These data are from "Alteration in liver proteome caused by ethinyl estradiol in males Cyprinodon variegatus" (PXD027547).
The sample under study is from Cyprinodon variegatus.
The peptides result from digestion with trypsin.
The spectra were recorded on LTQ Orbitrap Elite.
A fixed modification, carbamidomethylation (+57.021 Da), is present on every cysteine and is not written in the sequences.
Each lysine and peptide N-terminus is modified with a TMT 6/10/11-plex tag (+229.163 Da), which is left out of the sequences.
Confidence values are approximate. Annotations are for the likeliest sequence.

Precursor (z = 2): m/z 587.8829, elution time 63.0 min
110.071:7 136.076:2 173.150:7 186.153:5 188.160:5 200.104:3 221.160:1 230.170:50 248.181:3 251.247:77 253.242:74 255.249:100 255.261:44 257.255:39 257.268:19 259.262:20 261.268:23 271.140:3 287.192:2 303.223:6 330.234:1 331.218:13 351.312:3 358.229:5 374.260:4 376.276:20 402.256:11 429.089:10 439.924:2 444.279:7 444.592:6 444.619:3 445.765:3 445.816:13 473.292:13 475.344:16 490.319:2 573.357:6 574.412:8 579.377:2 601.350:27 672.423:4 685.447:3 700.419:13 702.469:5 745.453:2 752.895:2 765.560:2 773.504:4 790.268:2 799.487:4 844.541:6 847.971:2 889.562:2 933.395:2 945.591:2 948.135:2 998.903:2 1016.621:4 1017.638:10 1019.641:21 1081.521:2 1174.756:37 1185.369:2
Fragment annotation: y1 +K = 376.276, y2 +V = 475.344, y3 +V = 574.412, y4 +Q = 702.469, y5 +A = 773.504, y6 +A = 844.541, b1 +T = 331.218, b2 +A = 402.256, b3 +A = 473.292, b4 +Q = 601.350, b5 +V = 700.419, b6 +V = 799.487, y4-NH3 = 685.447, a1 = 303.223, a2 = 374.260, a4 = 573.357, a5 = 672.423, precursor = 1174.756, cleaved tag = 230.170
Sequences that fit:
#1 TAAQVVK [99%]
PTMs: only the fixed ones; Elemental formula: C47[13C]8H97N11[15N]2O14; Monoisotopic mass: 1173.7487 Da; Error: +2.2 ppm; Explained intensity: 31%; Bonds covered: 6 of 6; Taxon: Cyprinodon variegatus; Precursor neutral mass: 1173.751 Da